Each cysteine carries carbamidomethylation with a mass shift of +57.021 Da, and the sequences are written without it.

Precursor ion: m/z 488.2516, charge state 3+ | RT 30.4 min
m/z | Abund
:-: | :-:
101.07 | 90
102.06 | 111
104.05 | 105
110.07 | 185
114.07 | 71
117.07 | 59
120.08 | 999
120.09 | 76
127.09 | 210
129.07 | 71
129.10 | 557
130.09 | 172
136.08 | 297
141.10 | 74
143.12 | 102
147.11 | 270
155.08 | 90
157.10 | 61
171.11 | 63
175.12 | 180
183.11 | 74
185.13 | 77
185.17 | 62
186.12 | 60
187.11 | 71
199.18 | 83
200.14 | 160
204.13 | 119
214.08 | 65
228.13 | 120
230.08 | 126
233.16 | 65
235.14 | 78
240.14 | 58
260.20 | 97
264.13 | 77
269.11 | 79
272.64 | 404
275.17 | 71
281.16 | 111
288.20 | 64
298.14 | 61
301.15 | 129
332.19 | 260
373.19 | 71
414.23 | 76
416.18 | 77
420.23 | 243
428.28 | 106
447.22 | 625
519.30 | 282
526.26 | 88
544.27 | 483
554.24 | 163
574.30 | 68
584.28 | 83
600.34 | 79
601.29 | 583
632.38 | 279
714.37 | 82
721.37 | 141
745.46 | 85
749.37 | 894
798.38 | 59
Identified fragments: {"147.11": "y1 +K", "204.13": "y2 +G", "275.17": "y3 +A", "332.19": "y4 +G", "447.22": "y5 +N[Deamidated]", "544.27": "y6 +P", "272.64": "y6^2", "601.29": "y7 +G", "301.15": "y7^2", "186.12": "b2 +KG", "414.23": "b4 +EV", "749.37": "b7 +MGF", "129.10": "y1-H2O", "130.09": "y1-NH3", "187.11": "y2-NH3", "298.14": "b3-NH3", "264.13": "b5-H2O^2", "584.28": "b6-H2O", "721.37": "a7", "101.07": "int GA-CO", "127.09": "int GP-CO", "129.07": "int GA", "143.12": "int LG-CO", "155.08": "int GP", "171.11": "int LG", "102.06": "immonium E", "104.05": "immonium M", "120.08": "immonium F"}
Match: KGEVMGFLGPN[Deamidated]GAGK (99%)
Calculated mass: 1461.7286 Da
Mass error: +3.0 ppm
Share of listed intensity explained: 64%
From protein: ABC transporter, ATP-binding protein (ANACAC_03753, B0MJE1)

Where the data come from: Species listed for the study: Anaerostipes caccae and Pseudoramibacter alactolyticus. Conditions of this sample: material: cells; time: mid-exponential phase. Protease used: trypsin. Note that the data were acquired on Q Exactive with HCD fragmentation.